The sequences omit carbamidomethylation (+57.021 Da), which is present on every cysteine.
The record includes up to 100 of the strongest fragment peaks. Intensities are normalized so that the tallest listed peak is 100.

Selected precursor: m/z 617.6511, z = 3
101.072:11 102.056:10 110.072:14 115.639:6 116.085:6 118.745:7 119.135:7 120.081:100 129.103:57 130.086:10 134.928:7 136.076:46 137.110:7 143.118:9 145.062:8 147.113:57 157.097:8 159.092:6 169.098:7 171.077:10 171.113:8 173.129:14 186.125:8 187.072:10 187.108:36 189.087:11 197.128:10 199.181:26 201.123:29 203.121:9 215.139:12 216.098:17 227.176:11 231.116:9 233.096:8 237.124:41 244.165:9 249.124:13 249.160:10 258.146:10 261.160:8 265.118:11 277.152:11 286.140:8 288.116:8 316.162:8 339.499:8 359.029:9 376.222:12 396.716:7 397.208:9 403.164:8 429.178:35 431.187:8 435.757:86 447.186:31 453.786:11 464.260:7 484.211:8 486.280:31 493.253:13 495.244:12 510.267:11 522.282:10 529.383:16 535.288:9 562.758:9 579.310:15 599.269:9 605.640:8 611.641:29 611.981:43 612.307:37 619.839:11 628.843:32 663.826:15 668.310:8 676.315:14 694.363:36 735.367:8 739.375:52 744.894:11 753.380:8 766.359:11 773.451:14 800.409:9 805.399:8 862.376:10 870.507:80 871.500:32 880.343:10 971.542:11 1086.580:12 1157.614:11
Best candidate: QSFTMVADTPEN(+0.98)LRLK [99%]
Modifications: deamidation on N12
Molecular formula: C80H131N21O27S
Mass error: +3.8 ppm
Share of listed intensity explained: 51%
Protein: LIM and SH3 domain protein 1 (LASP1, Q14847)
Protein's organism: Homo sapiens
Precursor neutral mass: 1849.931 Da
Ion assignments: y_1 at 147.113; y_4 at 529.383; y_6 at 773.451; y_7 at 870.507; y_7 2+ at 435.757; y_8 at 971.542; y_8 2+ at 486.280; y_9 at 1086.580; y_10 at 1157.614; y_10 2+ at 579.310; y_11 2+ at 628.843; y_12 2+ at 694.363; y_13 2+ at 744.894; b_2 at 216.098; y_1-H2O at 129.103; y_1-NH3 at 130.086; y_9-NH3 2+ at 535.288; y_11-H2O 2+ at 619.839; b_4-NH3 at 447.186; b_6-H2O at 676.315; b_8-H2O at 862.376; a_1 at 101.072; p-H2O 3+ at 611.641; p-NH3 3+ at 611.981; internal VA-CO at 143.118; internal VA at 171.113; internal AD at 187.072; internal MV-CO at 203.121; internal MV at 231.116; internal TM at 233.096; internal FT at 249.124; internal VAD at 286.140; immonium E at 102.056; immonium F at 120.081

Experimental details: In terms of species, the sample is from Homo sapiens. Sample details: material: colorectal tissue, microdissected cells (FFPE); clinical group: normal mucosa. Digestion: trypsin. MS/MS fragmentation: HCD.